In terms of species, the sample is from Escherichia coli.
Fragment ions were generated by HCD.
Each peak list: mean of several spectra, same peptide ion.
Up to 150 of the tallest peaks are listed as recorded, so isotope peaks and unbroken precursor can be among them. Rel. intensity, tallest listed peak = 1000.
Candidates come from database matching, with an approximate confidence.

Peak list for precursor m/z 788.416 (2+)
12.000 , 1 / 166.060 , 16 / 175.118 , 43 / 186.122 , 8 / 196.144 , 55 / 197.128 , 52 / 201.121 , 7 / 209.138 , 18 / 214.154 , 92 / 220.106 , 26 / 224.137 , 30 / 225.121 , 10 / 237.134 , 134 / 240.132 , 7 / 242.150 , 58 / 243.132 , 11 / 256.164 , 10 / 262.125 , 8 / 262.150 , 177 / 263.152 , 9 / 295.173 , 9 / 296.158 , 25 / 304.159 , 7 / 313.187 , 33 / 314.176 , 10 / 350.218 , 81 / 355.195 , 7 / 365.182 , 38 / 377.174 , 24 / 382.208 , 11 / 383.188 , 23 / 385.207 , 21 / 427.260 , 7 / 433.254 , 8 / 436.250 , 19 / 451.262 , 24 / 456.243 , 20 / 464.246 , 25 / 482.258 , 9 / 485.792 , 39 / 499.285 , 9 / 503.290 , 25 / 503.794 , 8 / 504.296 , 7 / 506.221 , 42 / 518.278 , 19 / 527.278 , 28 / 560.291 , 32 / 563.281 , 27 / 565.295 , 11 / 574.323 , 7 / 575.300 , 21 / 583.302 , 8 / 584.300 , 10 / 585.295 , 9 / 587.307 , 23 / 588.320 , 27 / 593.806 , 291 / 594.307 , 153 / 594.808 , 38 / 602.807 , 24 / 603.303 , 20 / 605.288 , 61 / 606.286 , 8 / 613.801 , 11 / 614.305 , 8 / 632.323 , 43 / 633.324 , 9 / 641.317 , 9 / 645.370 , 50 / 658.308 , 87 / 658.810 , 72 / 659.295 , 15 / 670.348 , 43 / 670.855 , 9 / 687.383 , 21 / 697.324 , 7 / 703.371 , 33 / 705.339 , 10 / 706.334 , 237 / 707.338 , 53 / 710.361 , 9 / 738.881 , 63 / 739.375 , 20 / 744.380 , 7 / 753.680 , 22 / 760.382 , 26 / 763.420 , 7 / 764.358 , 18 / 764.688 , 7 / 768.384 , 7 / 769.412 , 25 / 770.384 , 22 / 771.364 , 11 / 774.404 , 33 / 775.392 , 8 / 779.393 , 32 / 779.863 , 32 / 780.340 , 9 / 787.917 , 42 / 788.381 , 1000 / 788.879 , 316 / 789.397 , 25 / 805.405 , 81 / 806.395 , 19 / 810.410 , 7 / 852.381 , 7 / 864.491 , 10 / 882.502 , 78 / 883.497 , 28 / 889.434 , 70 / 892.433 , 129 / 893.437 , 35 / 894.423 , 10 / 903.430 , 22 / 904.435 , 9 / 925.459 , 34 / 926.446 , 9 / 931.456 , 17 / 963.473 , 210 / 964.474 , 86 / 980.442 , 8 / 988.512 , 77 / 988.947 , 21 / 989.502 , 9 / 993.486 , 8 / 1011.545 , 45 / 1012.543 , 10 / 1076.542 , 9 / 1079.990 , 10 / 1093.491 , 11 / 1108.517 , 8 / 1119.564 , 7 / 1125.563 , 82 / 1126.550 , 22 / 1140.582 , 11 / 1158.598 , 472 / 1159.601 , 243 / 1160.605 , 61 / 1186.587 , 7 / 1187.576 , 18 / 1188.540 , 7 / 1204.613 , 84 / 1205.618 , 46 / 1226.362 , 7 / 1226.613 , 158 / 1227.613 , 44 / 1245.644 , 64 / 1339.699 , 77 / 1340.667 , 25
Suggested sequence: VHITHVEDAANTLR
Chance of being right: 99%
Formula: C67H110N22O22; Monoisotopic mass: 1574.8165 Da; Explained intensity: 19%; Bond coverage: 12 of 13; Species: Escherichia coli; Order not shown by the fragments: T12-L13
Identified fragments: 175.118 = y1, 503.290 = y4, 574.323 = y5, 645.370 = y6, 760.382 = y7, 889.434 = y8, 988.512 = y9, 1125.563 = y10, 563.281 = y10²⁺, 1226.613 = y11, 613.801 = y11²⁺, 1339.699 = y12, 670.348 = y12²⁺, 738.881 = y13²⁺, 237.134 = b2, 350.218 = b3, 451.262 = b4, 588.320 = b5, 687.383 = b6, 931.456 = b8, 1187.576 = b11, 1108.517 = y10-NH3, 605.288 = y11-NH3²⁺, 433.254 = b4-H2O, 585.295 = b11-H2O²⁺, 209.138 = a2, 779.393 = prec-H2O²⁺, 504.296 = y4 13C, 614.305 = y11²⁺ 13C, 670.855 = y12²⁺ 13C, 739.375 = y13²⁺ 13C, 989.502 = y9 13C, 1126.550 = y10 13C, 1227.613 = y11 13C